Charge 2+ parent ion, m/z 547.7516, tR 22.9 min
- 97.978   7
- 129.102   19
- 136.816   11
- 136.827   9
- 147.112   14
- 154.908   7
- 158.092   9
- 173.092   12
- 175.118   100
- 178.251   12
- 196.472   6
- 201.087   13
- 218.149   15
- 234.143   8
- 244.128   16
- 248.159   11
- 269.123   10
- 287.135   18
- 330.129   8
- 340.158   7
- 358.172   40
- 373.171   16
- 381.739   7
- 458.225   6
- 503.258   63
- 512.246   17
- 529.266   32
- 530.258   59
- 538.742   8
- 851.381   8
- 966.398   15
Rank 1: KDSNEADSTK [90%]
Calculated monoisotopic mass: 1093.4887 Da; Precursor error: -0.1 ppm; Bonds covered: 4 of 9; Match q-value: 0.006; Measured neutral mass: 1093.489 Da; Residues whose order the peaks leave open: S3-S8
Peak labels:
y1-H2O 129.102
y1 147.112
b2 244.128
y2 248.159
prec-H2O++ 538.742
y9 966.398

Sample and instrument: Sample details: organism: Saccharomyces cerevisiae. Peptides were generated by digestion with trypsin. The peptide ions were fragmented by HCD.